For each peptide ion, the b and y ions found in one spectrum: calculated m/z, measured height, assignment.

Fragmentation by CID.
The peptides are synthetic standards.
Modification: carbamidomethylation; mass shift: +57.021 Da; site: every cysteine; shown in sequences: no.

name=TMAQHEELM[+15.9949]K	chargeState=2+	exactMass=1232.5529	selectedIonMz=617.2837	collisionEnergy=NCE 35
# MZ	RA	annotation
233.095	17	b2
294.148	13	y2
304.133	9	b3
333.162	2	y5^2
349.650	2	b6^2
401.692	10	y6^2
407.232	21	y3
414.171	3	b7^2
432.191	9	b4
465.721	9	y7^2
470.713	3	b8^2
501.240	100	y8^2
536.275	26	y4
544.231	10	b9^2
566.760	25	y9^2
569.250	71	b5
665.317	26	y5
698.293	22	b6
802.376	61	y6
827.335	29	b7
930.435	17	y7
940.419	22	b8
1001.472	46	y8
1087.455	30	b9

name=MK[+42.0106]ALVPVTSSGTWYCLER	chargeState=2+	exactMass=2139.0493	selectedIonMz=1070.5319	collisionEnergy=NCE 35
# MZ	RA	annotation
373.190	5	b3
486.274	6	b4
557.302	4	b11^2
577.276	3	y4
585.343	20	b5
586.264	2	y9^2
682.396	2	b6
740.340	4	y5
778.364	2	y13^2
781.464	2	b7
827.898	1	y14^2
882.512	3	b8
926.419	2	y6
969.544	2	b9
1027.467	3	y7
1084.488	4	y8
1171.520	3	y9
1214.645	1	b12
1258.552	5	y10
1359.600	8	y11
1400.724	3	b13
1555.721	100	y13
1563.788	1	b14
1654.789	7	y14
1767.873	2	y15
1838.911	2	y16

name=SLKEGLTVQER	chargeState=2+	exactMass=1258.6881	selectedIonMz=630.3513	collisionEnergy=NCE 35
# MZ	RA	annotation
201.123	2	b2
258.145	6	b5^2
304.162	5	y2
314.687	2	b6^2
316.672	1	y5^2
329.218	7	b3
365.211	2	b7^2
373.214	1	y6^2
401.725	1	y7^2
414.745	4	b8^2
432.220	14	y3
458.261	26	b4
466.246	10	y8^2
478.774	2	b9^2
515.282	7	b5
530.293	100	y9^2
531.289	39	y4
543.295	3	b10^2
586.835	9	y10^2
729.414	5	b7
745.420	11	y6
802.442	73	y7
828.483	3	b8
931.484	68	y8
956.541	3	b9
1059.579	8	y9
1085.584	5	b10

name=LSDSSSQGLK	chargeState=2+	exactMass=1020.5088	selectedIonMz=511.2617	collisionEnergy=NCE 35
# MZ	RA	annotation
147.113	1	y1
201.123	20	b2
260.197	1	y2
316.150	7	b3
317.218	9	y3
403.182	10	b4
411.204	4	y8^2
445.277	6	y4
454.720	6	y9^2
490.214	4	b5
532.309	14	y5
619.341	22	y6
705.305	4	b7
706.373	28	y7
762.326	1	b8
821.400	100	y8
875.411	10	b9
908.432	30	y9

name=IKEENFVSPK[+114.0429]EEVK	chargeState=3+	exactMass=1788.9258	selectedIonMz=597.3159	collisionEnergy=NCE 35
# MZ	RA	annotation
242.186	6	b2
246.181	18	y2
371.229	4	b3
373.706	5	y5^2
375.224	2	y3
381.195	5	b6^2
422.232	100	y6^2
430.729	8	b7^2
465.748	98	y7^2
474.245	16	b8^2
500.271	3	b4
504.266	6	y4
515.282	7	y8^2
522.772	2	b9^2
588.817	6	y9^2
614.314	4	b5
643.841	3	b10^2
645.838	3	y10^2
708.362	4	b11^2
710.359	4	y11^2
746.404	7	y5
761.383	33	b6
772.883	39	b12^2
774.881	46	y12^2
822.417	13	b13^2
838.928	9	y13^2
843.457	60	y6
860.451	36	b7
930.489	78	y7
947.483	28	b8
1029.557	4	y8

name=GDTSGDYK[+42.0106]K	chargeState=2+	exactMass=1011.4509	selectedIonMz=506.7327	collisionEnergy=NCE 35
# MZ	RA	annotation
147.113	10	y1
173.056	5	b2
274.103	22	b3
298.158	5	y4^2
317.218	20	y2
326.669	3	y5^2
361.135	17	b4
370.185	4	y6^2
418.157	9	b5
420.709	100	y7^2
433.680	12	b8^2
478.222	14	y8^2
480.282	36	y3
533.184	20	b6
595.309	16	y4
652.330	93	y5
696.247	8	b7
739.362	57	y6
840.410	18	y7
866.353	34	b8

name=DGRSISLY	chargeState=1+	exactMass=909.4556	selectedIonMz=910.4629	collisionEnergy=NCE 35
# MZ	RA	annotation
329.157	2	b3
416.189	2	b4
529.273	2	b5
582.313	2	y5
616.305	4	b6
729.389	28	b7
738.414	3	y6
795.436	100	y7

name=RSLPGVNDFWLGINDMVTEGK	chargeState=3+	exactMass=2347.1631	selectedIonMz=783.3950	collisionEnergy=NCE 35
# MZ	RA	annotation
244.140	2	b2
333.177	7	y3
357.224	5	b3
390.184	2	y7^2
420.222	2	b8^2
434.225	32	y4
447.205	2	y8^2
454.277	2	b4
493.756	4	b9^2
503.747	2	y9^2
511.299	2	b5
532.258	6	y10^2
533.293	11	y5
586.796	39	b10^2
588.800	24	y11^2
610.367	8	b6
643.338	100	b11^2
664.333	10	y6
671.849	25	b12^2
681.840	18	y12^2
724.410	6	b7
728.391	65	b13^2
755.374	51	y13^2
812.887	4	y14^2
839.437	8	b8
842.926	10	b15^2
893.403	41	y8
908.446	23	b16^2
919.443	5	y16^2
947.954	3	y17^2
957.980	73	b17^2
986.505	13	b9
996.480	13	y18^2
1006.487	15	y9
1008.504	33	b18^2
1053.022	11	y19^2
1063.509	97	y10
1073.025	54	b19^2
1101.536	11	b20^2
1172.585	19	b10
1176.593	21	y11
1285.669	6	b11
1342.690	3	b12
1362.672	5	y12

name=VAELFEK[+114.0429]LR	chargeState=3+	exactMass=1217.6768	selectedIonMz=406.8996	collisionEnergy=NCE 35
# MZ	RA	annotation
171.113	18	b2
175.119	10	y1
265.674	6	y3^2
288.203	25	y2
300.155	9	b3
330.195	9	y4^2
413.239	8	b4
460.272	19	y6^2
466.248	6	b7^2
522.790	2	b8^2
524.793	58	y7^2
530.341	28	y3
560.308	100	b5
659.383	11	y4
689.350	3	b6
806.452	5	y5

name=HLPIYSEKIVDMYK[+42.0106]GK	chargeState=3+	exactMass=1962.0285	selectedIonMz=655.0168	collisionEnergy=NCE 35
# MZ	RA	annotation
251.150	23	b2
374.240	3	y3
461.287	2	b4
484.764	2	b8^2
498.265	1	y8^2
537.303	4	y4
541.306	8	b9^2
562.313	2	y9^2
590.840	8	b10^2
624.350	5	b5
626.834	6	y10^2
648.353	13	b11^2
668.344	13	y5
711.382	1	b6
713.874	1	b12^2
751.882	2	y12^2
783.371	13	y6
808.424	3	y13^2
840.425	5	b7
856.950	100	y14^2
880.458	4	b14^2
882.439	14	y7
908.969	4	b15^2
913.492	6	y15^2
968.520	4	b8
995.523	7	y8
1123.618	1	y9
1339.693	2	y11

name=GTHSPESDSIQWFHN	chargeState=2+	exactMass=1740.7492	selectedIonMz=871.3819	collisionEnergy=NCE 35
# MZ	RA	annotation
270.120	7	y2
296.135	10	b3
383.167	30	b4
406.164	1	b8^2
417.188	11	y3
449.680	3	b9^2
466.225	3	y7^2
506.223	3	b10^2
523.738	3	y8^2
567.254	4	y9^2
570.252	9	b11^2
603.267	23	y4
609.263	23	b6
663.291	3	b12^2
680.302	3	y11^2
696.295	4	b7
723.818	11	y12^2
731.326	21	y5
736.826	9	b13^2
792.347	64	y13^2
805.355	91	b14^2
811.322	21	b8
842.871	16	y14^2
844.410	30	y6
898.354	6	b9
931.442	29	y7
1011.438	19	b10
1046.469	11	y8
1133.501	20	y9
1139.496	33	b11
1325.576	21	b12
1359.596	100	y11
1446.628	33	y12
1472.644	24	b13

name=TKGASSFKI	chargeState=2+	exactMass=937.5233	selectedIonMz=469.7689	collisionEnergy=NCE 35
# MZ	RA	annotation
223.124	12	b5^2
230.150	26	b2
260.197	6	y2
287.171	1	b3
340.174	2	b7^2
355.198	2	y7^2
358.208	7	b4
404.222	9	b8^2
407.265	3	y3
419.245	12	y8^2
445.241	4	b5
494.297	3	y4
532.273	3	b6
581.329	10	y5
652.366	5	y6
679.341	25	b7
709.388	100	y7
807.436	15	b8

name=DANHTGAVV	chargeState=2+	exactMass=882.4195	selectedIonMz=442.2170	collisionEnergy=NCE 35
# MZ	RA	annotation
217.155	10	y2
383.678	74	b8^2
384.704	1	y8^2
596.242	2	b6
667.279	24	b7
697.363	3	y7
766.348	100	b8